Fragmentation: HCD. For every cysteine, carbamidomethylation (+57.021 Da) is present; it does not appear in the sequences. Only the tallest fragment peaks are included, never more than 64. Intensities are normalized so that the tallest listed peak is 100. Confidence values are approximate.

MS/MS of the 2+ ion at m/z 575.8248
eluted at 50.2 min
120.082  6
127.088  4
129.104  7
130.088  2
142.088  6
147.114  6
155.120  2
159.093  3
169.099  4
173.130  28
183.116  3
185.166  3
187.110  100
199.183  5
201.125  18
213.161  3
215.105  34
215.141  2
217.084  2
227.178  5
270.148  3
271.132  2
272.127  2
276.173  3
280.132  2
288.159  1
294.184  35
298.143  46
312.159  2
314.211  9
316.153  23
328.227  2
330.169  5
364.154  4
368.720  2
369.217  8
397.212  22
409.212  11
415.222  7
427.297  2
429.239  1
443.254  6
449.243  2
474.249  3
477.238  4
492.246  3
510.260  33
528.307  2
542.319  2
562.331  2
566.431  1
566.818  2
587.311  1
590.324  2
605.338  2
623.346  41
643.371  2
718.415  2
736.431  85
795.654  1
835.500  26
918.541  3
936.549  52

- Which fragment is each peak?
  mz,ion
187.110,a2
736.431,y6
936.549,y8
298.143,b3-H2O
623.346,y5
294.184,y2
215.105,b2
510.260,y4
173.130,internal VT-CO
835.500,y7
316.153,b3
397.212,b4-H2O
201.125,internal VT
409.212,y3
314.211,internal TVI
415.222,b4
129.104,y1-H2O
443.254,internal IITD
120.082,immonium F
147.114,y1
227.178,internal II
330.169,internal ITD
199.183,internal II-CO
477.238,internal ITDF
364.154,internal TDF
183.116,internal VT-H2O
492.246,y4-H2O
276.173,y2-H2O
918.541,y8-H2O
213.161,internal VI
185.166,internal VI-CO
427.297,internal TVII
605.338,y5-H2O
718.415,y6-H2O
130.088,y1-NH3
312.159,internal ITD-H2O
215.141,internal IT
368.720,y6++
566.818,precursor-H2O++
217.084,internal TD
528.307,b5
328.227,internal IIT
288.159,a3

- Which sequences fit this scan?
  * N(+0.98)VTVIITDFK (confident)